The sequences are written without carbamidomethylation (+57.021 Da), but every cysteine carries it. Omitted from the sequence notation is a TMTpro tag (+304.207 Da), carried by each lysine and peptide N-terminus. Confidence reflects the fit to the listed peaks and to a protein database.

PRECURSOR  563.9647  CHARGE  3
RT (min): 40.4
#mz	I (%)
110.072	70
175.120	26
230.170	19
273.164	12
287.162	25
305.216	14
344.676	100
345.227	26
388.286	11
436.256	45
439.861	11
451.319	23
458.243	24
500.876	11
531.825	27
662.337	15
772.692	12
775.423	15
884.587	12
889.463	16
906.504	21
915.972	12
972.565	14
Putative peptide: MHDLNIAMDGLR [tentative, 50%]; alternatively MHDLNLAMDGLR [tentative, 50%]
These differ only by I and L, which have the same mass.
Measured neutral mass: 1688.872 Da
Annotated peaks for the first candidate: {"immonium H": 110.072, "y1": 175.120, "b2++": 287.162, "cleaved tag": 305.216, "b3++": 344.676, "y3": 345.227, "b1": 436.256, "b5++": 458.243, "y6": 662.337, "y7": 775.423, "y8": 889.463}

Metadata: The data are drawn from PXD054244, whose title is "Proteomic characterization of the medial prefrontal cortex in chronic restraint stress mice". Source organism: Mus musculus. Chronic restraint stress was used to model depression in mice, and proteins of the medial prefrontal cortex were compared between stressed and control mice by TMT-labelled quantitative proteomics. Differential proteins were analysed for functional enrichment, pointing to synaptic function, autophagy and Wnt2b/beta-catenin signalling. Experimental condition: material: medial prefrontal cortex. The peptides come from proteins digested with trypsin. Tandem mass spectra were obtained on Orbitrap Fusion Lumos.